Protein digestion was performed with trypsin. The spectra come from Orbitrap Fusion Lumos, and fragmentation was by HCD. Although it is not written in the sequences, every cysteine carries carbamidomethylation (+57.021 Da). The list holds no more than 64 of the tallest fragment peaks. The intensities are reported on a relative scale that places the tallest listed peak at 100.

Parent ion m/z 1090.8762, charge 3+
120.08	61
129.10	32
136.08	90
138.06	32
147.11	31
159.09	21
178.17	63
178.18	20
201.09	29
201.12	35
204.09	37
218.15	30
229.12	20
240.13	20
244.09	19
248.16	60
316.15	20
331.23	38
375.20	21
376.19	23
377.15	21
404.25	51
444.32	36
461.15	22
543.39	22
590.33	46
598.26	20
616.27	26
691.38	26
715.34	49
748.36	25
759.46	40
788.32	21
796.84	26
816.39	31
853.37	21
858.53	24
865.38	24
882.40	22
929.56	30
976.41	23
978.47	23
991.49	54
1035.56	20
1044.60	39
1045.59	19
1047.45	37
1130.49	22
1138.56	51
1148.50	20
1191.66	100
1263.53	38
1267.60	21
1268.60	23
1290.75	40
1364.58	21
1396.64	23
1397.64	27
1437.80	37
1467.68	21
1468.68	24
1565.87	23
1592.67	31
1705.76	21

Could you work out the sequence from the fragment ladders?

The 3+ precursor ion, m/z 1090.8762, has neutral mass 3269.607 Da.

The y-ion series, read from the C-terminus, with a start of 19.018 (water plus a proton):
y1 147.11: +128.09 = K
y2 218.15: +71.04 = A
y3 331.23: +113.08 = L/I
y4 444.32: +113.09 = L/I
y5 543.39: +99.07 = V
y7 759.46: +216.07 = a gap consistent with D + T, or E + S
y8 858.53: +99.07 = V
y9 929.56: +71.03 = A
y10 1044.60: +115.04 = D
y11 1191.66: +147.06 = F
y13 1437.80: +246.14 = a gap consistent with F + V
y14 1565.87: +128.07 = Q
The whole peptide (MH+) lies 1704.74 above the last y ion, matching a gap, left open

b fragments, read from the N-terminus, starting with one proton (1.007):
b2 229.12: +228.11 = a gap consistent with D + L/I, or E + V, or M + P
b ion 616.27: +387.15 = a gap, left open
b ion 715.34: +99.07 = V
b ion 816.39: +101.05 = T
b ion 1047.45: +231.06 = a gap consistent with A + C(+57.02)
b ion 1148.50: +101.05 = T
b ion 1263.53: +115.03 = D
b ion 1364.58: +101.05 = T
b ion 1592.67: +228.09 = a gap consistent with M + P, or N + N
b ion 1705.76: +113.09 = L/I

The steps fix <gap 228.11><gap 387.15>VT<gap 231.06>TDT<gap 228.09>LQ<gap 246.14>FDAV<gap 216.07>VLLAK, where a mass stands for residues that they leave open. Leu and Ile weigh the same, so both are written L.

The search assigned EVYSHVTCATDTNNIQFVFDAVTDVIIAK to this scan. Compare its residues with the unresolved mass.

228.11 Da is EV, whose residues add up to 228.111.
387.15 Da is YSH, whose residues add up to 387.154.
231.06 Da is C[Carbamidomethyl]A, whose residues add up to 231.068.
228.09 Da is NN, whose residues add up to 228.086.
246.14 Da is FV, whose residues add up to 246.137.
216.07 Da is TD, whose residues add up to 216.075.
Whole peptide: calculated 3269.591 Da, measured 3269.607.

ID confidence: 99%
Fragment assignments:
imm. F: 120.08
y1-H2O: 129.10
imm. Y: 136.08
y1: 147.11
a2: 201.12
y2: 218.15
b2: 229.12
internal VTD: 316.15
y3: 331.23
internal QFV: 375.20
y4: 444.32
y5: 543.39
b5-H2O: 598.26
b5: 616.27
b6: 715.34
y7: 759.46
b14-NH3²⁺: 788.32
b14²⁺: 796.84
b7: 816.39
b15²⁺: 853.37
y8: 858.53
y9: 929.56
y10: 1044.60
b9: 1047.45
b10-H2O: 1130.49
b10: 1148.50
y11: 1191.66
b11: 1263.53
b12: 1364.58
y13: 1437.80
y14: 1565.87
b14: 1592.67
b15: 1705.76
Probable second peptide in the scan: SGTIFDNFLITNDEAYAEEFGNETWGVTK (3+), giving y2 248.16, y4 404.25, y5 590.33, y6 691.38, b8 882.40, y9 991.49, y10 1138.56, y11 1267.60, y12 1396.64, y13 1467.68